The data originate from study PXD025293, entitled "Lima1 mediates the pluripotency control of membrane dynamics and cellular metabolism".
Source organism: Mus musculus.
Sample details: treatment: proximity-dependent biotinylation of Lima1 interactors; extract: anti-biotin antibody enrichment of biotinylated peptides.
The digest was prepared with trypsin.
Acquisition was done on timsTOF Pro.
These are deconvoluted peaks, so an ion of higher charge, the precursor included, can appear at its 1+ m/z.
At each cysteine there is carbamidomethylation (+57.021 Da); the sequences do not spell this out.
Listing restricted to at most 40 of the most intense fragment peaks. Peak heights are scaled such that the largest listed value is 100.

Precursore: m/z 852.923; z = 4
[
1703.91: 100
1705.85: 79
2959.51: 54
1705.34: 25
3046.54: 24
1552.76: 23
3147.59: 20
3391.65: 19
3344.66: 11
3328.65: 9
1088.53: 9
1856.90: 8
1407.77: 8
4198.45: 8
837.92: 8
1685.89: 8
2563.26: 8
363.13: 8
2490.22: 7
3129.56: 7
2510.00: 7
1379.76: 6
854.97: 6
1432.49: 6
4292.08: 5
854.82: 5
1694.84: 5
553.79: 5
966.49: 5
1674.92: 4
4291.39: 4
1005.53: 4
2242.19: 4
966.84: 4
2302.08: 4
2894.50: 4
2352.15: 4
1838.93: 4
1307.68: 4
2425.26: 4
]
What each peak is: {"b3": 363.13, "y10^2": 553.79, "y9": 1005.53, "y14": 1552.76, "b16-H2O": 1838.93, "b16": 1856.90, "y21": 2352.15, "y26": 2959.51, "y27": 3046.54, "y28-H2O": 3129.56, "y28": 3147.59}
Peptide matches:
- M[+15.9949]NTSPLFLHFVIM[+15.9949]HGVPSFDTGGACRPFLK | weak, 60%